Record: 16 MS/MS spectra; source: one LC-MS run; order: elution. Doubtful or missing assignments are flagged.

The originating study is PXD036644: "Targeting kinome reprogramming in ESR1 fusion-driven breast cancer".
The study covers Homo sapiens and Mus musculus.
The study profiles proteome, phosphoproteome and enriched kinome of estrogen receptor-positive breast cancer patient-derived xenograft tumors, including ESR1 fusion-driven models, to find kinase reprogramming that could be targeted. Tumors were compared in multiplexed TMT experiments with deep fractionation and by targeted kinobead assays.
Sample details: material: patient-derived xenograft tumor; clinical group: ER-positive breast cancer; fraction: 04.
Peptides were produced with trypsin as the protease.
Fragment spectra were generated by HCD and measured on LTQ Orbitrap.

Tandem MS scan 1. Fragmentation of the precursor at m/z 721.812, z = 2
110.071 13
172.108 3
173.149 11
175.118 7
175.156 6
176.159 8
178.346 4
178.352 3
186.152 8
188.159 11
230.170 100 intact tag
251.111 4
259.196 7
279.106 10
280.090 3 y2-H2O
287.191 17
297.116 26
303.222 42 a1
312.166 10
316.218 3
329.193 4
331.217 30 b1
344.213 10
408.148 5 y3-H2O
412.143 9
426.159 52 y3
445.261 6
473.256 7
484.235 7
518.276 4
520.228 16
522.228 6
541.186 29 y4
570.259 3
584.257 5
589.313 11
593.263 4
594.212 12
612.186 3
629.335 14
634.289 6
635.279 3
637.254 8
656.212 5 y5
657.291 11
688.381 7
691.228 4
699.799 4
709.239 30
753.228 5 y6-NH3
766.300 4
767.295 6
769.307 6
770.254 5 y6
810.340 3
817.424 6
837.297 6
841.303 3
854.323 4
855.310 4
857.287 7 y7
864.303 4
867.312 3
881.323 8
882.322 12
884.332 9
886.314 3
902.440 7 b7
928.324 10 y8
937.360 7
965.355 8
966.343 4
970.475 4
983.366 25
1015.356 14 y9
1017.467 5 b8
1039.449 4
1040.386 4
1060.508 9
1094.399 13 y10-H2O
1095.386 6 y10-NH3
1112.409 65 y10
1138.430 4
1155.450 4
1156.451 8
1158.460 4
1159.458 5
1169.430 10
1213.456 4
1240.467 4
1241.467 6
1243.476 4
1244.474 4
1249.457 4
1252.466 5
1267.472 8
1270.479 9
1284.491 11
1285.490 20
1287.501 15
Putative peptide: (+229.16)-TPSASNDDQQE, carrying a sodium ion in place of a proton (+21.982 Da) at an undetermined site [90%]
Source protein: Small glutamine-rich tetratricopeptide repeat-containing protein alpha (SGTA, O43765) | Species: Homo sapiens

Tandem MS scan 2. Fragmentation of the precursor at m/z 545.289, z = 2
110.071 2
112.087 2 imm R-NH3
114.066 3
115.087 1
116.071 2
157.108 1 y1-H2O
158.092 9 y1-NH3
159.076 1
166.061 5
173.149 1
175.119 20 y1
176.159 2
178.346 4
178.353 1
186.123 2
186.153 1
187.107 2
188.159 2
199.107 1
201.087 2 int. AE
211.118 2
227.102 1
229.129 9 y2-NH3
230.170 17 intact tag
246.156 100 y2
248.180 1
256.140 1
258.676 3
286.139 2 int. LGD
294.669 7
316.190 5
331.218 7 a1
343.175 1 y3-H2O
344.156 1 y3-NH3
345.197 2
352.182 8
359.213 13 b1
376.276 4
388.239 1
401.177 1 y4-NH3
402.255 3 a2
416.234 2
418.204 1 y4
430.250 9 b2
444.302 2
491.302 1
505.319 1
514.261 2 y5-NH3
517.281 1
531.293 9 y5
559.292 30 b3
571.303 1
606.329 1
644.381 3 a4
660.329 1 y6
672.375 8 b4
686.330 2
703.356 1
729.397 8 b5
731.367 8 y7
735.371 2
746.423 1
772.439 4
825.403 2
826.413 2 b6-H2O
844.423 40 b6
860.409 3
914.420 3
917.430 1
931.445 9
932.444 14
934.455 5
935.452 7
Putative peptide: (+229.16)-EAELGDAR [99%]
Chemical formula: C42[13C]4H77N12[15N]O17 | Monoisotopic mass: 1088.5665 Da | Stretches of unproven order: none

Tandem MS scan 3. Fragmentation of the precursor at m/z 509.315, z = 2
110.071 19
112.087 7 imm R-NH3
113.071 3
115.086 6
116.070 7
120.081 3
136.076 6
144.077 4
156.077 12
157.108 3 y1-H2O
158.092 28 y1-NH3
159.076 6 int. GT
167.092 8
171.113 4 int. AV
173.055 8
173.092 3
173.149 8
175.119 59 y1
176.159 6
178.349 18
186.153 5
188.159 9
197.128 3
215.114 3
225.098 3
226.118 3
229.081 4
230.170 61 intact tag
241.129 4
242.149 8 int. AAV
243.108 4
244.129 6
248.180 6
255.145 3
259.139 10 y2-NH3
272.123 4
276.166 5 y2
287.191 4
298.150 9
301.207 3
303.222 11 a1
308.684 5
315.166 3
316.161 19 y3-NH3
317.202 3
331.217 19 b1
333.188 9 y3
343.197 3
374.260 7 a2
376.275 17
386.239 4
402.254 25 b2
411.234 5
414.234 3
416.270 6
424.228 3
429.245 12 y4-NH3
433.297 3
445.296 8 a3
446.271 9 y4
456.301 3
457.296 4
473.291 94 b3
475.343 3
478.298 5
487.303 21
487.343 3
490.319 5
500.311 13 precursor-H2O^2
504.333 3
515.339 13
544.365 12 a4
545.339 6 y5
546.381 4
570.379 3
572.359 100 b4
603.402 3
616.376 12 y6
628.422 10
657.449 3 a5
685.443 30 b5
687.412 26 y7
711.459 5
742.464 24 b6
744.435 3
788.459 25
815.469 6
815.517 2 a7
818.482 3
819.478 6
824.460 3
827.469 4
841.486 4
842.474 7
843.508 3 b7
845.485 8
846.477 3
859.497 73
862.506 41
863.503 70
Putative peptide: (+229.16)-TAAVLGTR [99%]
Chemical formula: C41[13C]4H81N12[15N]O13 | Monoisotopic mass: 1016.6181 Da | Source protein: Pyridoxal-dependent decarboxylase domain-containing protein 1 (PDXDC1, Q6P996) | Species: Homo sapiens | Stretches of unproven order: none

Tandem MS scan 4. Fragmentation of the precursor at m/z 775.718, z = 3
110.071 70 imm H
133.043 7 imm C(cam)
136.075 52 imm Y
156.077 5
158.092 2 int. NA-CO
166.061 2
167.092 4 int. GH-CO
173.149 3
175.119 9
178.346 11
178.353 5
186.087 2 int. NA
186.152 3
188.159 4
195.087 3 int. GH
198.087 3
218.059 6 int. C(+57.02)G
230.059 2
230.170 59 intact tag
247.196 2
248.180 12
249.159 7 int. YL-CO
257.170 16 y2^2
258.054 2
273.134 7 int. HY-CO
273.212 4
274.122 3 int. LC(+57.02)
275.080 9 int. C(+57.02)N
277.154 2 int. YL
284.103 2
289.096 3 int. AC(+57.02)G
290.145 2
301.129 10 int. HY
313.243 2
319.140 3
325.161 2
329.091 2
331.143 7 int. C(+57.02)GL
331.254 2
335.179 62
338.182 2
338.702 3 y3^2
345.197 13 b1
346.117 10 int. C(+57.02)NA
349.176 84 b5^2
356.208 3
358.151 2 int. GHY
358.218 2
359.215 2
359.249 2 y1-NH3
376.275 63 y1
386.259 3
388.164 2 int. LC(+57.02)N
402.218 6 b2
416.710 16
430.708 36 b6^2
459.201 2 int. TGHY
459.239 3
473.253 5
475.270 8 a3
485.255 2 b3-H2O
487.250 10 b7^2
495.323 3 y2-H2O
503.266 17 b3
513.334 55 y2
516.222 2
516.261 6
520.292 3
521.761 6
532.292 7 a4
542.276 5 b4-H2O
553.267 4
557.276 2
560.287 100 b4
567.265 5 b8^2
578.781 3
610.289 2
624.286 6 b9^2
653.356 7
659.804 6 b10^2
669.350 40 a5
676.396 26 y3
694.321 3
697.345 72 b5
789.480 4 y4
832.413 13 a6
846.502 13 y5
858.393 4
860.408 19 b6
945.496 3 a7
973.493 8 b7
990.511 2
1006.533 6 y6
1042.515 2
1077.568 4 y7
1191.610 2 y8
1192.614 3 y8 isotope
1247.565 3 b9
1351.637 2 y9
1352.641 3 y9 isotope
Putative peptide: (+229.16)-DGTGHYLC(+57.02)NAC(+57.02)GLYHK(+229.16) selected as M+1 [99%]
Chemical formula: C95[13C]8H156N26[15N]2O29S2 | Monoisotopic mass: 2323.1244 Da | Stretches of unproven order: none

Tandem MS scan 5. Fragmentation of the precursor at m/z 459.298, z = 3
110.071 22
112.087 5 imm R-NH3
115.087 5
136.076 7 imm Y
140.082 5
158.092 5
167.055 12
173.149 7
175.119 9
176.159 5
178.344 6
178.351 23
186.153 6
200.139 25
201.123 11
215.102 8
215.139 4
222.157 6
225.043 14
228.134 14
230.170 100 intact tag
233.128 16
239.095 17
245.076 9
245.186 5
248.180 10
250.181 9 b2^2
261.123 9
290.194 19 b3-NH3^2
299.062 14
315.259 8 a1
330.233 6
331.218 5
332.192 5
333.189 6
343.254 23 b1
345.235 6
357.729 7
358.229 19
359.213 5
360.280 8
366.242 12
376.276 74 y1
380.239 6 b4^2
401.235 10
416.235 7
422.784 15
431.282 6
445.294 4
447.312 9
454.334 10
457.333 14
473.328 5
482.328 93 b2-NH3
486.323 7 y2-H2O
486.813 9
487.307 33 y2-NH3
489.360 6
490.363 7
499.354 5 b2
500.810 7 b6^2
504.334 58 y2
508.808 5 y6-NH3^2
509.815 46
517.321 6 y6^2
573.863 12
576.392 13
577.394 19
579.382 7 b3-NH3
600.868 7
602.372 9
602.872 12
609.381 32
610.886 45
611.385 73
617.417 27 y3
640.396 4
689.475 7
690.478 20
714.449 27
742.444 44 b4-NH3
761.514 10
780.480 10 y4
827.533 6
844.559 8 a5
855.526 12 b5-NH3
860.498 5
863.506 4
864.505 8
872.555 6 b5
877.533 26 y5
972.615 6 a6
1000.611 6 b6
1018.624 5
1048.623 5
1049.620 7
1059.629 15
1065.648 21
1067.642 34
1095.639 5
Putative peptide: (+229.16)-LRPYLQK(+229.16) [99%]
Chemical formula: C59[13C]8H112N14[15N]2O14 | Monoisotopic mass: 1374.8753 Da | Source protein: Methionine--tRNA ligase, cytoplasmic (MARS1, P56192) | Species: Homo sapiens | Stretches of unproven order: none

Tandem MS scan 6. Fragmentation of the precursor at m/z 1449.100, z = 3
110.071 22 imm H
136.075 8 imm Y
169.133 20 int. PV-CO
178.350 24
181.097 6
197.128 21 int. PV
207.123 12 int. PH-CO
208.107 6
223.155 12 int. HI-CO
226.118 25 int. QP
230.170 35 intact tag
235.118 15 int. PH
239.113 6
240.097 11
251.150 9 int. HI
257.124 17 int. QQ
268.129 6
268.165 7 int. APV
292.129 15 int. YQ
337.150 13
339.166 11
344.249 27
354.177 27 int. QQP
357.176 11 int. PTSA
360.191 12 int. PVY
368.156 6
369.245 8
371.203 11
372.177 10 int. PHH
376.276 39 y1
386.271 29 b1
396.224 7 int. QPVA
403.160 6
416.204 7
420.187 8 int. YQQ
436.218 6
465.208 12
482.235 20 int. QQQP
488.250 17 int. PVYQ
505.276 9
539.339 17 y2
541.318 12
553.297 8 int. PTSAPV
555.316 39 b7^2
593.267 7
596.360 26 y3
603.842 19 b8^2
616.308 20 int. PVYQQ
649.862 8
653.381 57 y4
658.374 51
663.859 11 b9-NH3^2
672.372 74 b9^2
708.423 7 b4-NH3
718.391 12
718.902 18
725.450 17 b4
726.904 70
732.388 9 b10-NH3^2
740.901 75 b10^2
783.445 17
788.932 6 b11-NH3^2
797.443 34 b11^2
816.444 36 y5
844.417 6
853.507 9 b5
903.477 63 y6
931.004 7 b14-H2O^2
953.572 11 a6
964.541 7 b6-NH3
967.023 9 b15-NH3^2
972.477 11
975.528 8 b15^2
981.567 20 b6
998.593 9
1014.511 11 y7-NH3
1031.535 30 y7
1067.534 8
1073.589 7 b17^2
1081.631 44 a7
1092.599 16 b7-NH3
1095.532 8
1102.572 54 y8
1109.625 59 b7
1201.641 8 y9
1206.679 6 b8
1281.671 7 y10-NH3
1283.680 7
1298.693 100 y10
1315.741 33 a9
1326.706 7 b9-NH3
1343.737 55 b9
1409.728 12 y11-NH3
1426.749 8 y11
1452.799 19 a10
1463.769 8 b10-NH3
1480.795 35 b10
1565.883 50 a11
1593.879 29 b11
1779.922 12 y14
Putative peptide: (+229.16)-RPLEQQQPHHIPTSAPVYQQPQQQPVAQSYGGYK(+229.16) selected as M+1 [90%]
Chemical formula: C189[13C]8H301N53[15N]2O56 | Monoisotopic mass: 4343.2605 Da | Source protein: LIM and SH3 domain protein 1 (LASP1, Q14847) | Species: Homo sapiens | Stretches of unproven order: P2-E4, P12-A15, P16-V17, Y18-Q20, P21-Q23

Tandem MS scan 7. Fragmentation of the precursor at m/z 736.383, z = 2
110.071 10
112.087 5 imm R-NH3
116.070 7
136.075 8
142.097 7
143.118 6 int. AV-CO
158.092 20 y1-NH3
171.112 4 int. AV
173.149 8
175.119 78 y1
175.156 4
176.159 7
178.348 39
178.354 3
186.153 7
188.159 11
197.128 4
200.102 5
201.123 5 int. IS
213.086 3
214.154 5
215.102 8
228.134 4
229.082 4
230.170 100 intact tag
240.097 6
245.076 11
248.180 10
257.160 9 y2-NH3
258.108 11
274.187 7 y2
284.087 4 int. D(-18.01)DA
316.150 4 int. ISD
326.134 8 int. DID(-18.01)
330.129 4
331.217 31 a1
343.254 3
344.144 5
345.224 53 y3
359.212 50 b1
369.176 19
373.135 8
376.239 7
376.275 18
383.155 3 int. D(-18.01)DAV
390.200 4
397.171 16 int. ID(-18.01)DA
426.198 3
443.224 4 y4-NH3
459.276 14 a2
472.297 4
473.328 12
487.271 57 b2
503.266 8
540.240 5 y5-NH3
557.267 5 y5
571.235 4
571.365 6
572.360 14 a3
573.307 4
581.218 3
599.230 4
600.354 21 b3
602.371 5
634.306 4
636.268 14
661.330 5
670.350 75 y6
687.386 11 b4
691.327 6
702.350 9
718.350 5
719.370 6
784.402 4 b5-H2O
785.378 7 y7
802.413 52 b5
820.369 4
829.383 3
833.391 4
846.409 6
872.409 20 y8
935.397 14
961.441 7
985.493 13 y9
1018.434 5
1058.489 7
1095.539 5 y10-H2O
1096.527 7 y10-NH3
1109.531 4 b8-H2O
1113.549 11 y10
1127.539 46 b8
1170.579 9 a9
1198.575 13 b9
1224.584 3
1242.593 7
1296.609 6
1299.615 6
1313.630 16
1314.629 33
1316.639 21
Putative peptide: (+229.16)-EQISDID(-18.01)DAVR [80%]; else (+229.16)-EQISDIDD(-18.01)AVR [5%]
These differ only in where the modification sits.

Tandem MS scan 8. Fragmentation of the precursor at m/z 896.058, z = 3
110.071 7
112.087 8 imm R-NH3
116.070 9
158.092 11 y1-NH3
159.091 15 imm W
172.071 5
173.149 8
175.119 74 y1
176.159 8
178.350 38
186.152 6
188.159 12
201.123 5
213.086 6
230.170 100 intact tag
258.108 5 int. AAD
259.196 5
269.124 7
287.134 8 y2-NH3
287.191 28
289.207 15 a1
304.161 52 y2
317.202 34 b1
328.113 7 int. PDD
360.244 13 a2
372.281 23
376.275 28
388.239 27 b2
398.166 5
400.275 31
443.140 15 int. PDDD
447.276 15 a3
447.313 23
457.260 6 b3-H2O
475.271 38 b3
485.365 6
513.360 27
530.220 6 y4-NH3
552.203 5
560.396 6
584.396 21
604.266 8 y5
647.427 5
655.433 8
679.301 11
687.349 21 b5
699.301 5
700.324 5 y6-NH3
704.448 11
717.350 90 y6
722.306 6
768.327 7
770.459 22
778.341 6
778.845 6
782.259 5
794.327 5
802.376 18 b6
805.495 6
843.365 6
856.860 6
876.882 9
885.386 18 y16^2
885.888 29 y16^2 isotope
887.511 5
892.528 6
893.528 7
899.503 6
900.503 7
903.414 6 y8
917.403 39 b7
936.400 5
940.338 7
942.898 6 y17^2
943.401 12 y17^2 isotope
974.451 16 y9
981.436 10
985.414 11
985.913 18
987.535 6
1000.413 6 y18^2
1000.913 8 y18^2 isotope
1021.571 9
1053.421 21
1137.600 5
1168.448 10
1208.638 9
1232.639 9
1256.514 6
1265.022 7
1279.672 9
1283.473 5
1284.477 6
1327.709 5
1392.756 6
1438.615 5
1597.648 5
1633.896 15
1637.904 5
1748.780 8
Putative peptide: (+229.16)-SASPDDDLGSSNWEAADLGNEER, carrying a sodium ion in place of a proton (+21.982 Da) at an undetermined site [90%]

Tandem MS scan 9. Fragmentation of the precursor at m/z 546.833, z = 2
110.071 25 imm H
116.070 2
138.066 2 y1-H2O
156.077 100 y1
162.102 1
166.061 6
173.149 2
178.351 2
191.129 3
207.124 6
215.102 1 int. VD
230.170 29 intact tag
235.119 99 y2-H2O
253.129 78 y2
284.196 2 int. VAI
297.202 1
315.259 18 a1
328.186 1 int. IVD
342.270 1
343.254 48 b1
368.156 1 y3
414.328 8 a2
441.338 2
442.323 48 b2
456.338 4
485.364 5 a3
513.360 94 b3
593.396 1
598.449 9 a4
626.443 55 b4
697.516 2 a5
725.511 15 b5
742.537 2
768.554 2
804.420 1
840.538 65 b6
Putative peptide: (+229.16)-LVAIVDPH [99%]
Chemical formula: C48[13C]4H86N11[15N]O13 | Monoisotopic mass: 1091.6542 Da | Stretches of unproven order: none

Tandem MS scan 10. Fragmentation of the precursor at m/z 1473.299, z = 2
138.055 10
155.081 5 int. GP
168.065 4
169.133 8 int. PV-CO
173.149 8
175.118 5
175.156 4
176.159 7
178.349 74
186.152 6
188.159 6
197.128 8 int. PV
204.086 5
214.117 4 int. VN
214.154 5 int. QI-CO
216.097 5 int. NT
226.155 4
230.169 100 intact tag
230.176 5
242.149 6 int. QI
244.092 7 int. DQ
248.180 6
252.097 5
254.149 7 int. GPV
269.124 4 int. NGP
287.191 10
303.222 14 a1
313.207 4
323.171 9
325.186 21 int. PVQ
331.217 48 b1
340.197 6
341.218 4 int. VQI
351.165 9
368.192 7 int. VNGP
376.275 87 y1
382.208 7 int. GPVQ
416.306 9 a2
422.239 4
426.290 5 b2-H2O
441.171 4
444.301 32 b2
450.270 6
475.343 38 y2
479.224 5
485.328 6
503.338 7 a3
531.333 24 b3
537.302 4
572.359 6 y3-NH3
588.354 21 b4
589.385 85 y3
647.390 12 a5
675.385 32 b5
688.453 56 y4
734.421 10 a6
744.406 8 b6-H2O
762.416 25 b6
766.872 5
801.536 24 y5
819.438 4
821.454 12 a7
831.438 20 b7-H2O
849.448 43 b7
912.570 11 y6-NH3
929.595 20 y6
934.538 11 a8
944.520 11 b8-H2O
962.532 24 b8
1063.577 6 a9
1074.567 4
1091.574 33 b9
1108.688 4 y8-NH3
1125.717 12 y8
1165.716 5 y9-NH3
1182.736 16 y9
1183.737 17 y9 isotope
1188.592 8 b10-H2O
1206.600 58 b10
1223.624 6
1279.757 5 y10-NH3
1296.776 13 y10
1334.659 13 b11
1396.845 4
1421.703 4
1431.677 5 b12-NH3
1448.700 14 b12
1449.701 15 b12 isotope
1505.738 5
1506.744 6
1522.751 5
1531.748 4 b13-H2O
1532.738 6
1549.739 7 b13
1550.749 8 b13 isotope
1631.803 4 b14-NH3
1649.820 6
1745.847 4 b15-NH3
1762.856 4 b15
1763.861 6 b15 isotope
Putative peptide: (+229.16)-TLSGSSSLEDQNTVNGPVQIVNVK(+229.16) selected as M+1 [95%]
Chemical formula: C120[13C]8H216N32[15N]2O44 | Monoisotopic mass: 2943.5919 Da | Stretches of unproven order: P17-V18

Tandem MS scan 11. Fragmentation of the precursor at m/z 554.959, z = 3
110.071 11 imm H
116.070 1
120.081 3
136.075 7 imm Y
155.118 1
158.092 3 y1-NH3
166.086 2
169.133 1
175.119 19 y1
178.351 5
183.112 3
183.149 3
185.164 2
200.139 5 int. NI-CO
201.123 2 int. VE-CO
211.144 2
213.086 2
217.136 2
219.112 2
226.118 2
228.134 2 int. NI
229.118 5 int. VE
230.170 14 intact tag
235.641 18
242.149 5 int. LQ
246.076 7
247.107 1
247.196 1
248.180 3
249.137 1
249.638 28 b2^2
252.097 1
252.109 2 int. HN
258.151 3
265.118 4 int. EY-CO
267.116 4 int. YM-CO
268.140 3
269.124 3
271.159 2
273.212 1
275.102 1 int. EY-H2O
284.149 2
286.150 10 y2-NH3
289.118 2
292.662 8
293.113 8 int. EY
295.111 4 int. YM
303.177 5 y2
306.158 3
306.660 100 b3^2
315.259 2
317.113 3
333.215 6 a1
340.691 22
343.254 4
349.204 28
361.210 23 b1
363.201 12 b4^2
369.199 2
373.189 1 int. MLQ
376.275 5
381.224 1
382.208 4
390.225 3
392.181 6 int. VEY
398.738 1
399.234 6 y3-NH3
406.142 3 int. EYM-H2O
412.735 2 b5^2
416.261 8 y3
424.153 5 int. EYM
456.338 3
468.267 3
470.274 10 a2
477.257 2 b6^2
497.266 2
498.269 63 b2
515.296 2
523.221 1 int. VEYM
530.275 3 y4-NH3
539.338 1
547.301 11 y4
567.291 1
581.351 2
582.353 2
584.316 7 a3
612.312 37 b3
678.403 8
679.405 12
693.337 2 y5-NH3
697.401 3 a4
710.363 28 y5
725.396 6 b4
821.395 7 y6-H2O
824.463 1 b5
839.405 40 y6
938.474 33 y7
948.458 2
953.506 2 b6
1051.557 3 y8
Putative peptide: (+229.16)-MHNIVEYMLQR [99%]
Chemical formula: C70[13C]4H120N19[15N]O19S2 | Monoisotopic mass: 1661.8585 Da | Stretches of unproven order: none

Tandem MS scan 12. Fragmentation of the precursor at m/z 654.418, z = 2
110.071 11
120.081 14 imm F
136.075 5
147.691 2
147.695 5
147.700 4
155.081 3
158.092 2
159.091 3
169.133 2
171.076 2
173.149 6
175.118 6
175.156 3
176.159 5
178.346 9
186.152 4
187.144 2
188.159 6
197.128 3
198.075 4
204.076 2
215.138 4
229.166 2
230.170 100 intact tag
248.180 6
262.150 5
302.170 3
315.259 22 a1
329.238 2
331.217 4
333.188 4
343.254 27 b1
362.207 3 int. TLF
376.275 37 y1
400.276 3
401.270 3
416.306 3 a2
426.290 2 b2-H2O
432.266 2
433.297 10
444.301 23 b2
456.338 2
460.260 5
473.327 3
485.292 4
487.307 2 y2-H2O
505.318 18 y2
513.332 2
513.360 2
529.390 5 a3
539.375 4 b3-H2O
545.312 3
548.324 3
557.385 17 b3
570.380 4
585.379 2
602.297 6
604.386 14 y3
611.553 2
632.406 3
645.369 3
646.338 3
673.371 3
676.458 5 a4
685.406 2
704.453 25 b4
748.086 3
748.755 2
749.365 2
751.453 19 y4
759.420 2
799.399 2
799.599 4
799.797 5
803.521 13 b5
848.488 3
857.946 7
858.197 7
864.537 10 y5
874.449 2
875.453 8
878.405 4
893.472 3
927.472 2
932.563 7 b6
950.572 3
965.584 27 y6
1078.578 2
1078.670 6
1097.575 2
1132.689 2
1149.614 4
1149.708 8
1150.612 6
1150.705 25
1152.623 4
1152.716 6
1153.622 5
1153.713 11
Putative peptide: (+229.16)-ITLFVEK(+229.16) [99%]
Chemical formula: C57[13C]8H108N10[15N]2O15 | Monoisotopic mass: 1306.8266 Da | Stretches of unproven order: none

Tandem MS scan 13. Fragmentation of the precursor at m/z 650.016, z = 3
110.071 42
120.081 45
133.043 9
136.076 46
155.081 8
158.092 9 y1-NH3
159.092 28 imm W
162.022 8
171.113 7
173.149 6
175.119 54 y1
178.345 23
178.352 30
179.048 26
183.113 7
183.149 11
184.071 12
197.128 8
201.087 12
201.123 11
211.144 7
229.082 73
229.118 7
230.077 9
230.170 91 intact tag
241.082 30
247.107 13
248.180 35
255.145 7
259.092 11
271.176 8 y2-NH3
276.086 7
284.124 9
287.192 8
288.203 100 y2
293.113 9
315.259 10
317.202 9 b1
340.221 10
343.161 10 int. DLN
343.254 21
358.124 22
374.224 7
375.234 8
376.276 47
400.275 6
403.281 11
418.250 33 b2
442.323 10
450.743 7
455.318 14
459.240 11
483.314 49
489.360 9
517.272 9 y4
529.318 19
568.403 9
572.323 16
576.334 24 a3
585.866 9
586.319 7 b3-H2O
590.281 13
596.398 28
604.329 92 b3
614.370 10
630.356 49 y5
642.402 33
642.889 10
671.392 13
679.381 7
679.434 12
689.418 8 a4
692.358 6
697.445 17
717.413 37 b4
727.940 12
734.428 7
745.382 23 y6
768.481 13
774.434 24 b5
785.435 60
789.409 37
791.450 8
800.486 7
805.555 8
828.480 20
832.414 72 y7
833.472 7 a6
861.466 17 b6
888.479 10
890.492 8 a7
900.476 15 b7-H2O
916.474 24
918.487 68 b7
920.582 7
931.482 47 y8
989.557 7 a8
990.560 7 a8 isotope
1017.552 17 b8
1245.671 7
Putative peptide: (+229.16)-STWIGSGVVSDLNDLR [99%]
Chemical formula: C82[13C]4H139N22[15N]O28 | Monoisotopic mass: 1947.0264 Da | Stretches of unproven order: N13-D14

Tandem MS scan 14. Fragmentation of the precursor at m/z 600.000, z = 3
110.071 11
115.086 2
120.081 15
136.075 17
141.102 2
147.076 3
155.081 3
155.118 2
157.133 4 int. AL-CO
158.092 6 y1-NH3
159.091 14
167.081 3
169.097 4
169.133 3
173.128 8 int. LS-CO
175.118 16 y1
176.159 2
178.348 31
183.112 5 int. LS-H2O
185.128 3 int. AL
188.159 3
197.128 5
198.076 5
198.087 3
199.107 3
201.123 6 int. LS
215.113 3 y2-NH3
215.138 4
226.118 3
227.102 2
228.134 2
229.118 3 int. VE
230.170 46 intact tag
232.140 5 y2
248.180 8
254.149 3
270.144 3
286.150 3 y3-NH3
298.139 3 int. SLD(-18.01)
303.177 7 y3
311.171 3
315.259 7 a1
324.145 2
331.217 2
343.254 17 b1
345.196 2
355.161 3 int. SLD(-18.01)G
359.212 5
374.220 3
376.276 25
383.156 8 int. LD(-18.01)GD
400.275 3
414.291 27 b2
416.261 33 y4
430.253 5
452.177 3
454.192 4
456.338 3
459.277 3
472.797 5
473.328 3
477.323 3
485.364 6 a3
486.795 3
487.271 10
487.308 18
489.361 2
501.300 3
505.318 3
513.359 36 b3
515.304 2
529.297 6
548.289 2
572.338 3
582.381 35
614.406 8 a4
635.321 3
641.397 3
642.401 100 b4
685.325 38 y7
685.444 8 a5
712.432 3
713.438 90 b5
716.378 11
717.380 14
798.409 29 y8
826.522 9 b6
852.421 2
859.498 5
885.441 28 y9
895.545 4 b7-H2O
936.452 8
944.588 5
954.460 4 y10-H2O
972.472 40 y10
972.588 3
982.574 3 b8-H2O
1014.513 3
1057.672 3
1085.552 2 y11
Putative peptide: (+229.16)-LAVEALSSLD(-18.01)GDLAGR [45%]; else (+229.16)-LAVEALSSLDGD(-18.01)LAGR [45%]
These differ only in where the modification sits.
Source protein: Creatine kinase B-type (CKB, P12277) | Species: Homo sapiens

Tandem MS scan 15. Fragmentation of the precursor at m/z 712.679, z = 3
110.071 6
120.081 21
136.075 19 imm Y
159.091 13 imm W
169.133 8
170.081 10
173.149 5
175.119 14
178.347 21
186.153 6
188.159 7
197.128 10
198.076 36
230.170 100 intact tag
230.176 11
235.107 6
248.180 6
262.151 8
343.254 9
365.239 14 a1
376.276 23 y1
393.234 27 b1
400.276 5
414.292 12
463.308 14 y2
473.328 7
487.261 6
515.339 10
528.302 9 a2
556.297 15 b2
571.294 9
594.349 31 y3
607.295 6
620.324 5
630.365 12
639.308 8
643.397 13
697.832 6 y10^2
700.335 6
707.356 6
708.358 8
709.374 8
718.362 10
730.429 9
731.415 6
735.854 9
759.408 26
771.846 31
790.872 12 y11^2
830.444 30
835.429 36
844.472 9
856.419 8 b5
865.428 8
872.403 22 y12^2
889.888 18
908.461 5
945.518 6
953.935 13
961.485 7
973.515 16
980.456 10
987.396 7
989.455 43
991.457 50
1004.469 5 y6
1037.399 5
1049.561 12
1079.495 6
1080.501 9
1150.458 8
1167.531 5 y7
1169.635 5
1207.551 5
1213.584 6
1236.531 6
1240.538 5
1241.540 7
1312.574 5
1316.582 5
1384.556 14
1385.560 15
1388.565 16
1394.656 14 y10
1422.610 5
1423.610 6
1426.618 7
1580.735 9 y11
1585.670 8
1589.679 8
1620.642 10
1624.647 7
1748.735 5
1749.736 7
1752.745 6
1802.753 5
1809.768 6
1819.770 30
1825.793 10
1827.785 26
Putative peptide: (+229.16)-YYWGGLYSWDMSK(+229.16) and a sodium ion in place of a proton (+21.982 Da), position not fixed by the fragments [90%]
Source protein: Fibrinogen beta chain (Fgb, Q8K0E8) | Species: Mus musculus

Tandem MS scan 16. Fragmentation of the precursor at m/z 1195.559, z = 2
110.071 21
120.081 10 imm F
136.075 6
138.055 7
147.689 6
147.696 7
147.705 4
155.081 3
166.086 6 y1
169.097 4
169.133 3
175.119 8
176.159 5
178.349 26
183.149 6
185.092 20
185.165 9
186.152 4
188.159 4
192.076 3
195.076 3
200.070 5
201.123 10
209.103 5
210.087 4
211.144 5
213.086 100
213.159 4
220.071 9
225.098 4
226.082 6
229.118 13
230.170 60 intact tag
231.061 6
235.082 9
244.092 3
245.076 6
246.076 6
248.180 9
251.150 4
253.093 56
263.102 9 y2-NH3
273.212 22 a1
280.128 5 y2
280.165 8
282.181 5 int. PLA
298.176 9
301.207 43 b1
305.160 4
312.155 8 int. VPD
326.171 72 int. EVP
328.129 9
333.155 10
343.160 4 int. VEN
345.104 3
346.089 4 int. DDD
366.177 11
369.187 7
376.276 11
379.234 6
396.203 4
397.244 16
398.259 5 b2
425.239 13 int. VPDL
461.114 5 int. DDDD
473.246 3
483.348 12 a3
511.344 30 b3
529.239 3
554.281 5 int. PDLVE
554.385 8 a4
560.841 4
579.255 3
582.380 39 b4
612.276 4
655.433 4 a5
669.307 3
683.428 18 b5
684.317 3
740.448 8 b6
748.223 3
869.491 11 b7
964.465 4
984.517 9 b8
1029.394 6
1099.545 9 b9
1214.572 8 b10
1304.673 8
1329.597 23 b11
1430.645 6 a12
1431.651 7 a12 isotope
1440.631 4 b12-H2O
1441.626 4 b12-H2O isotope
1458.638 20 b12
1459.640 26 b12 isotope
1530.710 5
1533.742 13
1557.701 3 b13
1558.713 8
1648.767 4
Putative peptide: (+229.16)-APLATGEDDDDEVPDLVENF [99%]
Chemical formula: C100[13C]4H157N22[15N]O41 | Monoisotopic mass: 2389.1012 Da | Stretches of unproven order: P14-E18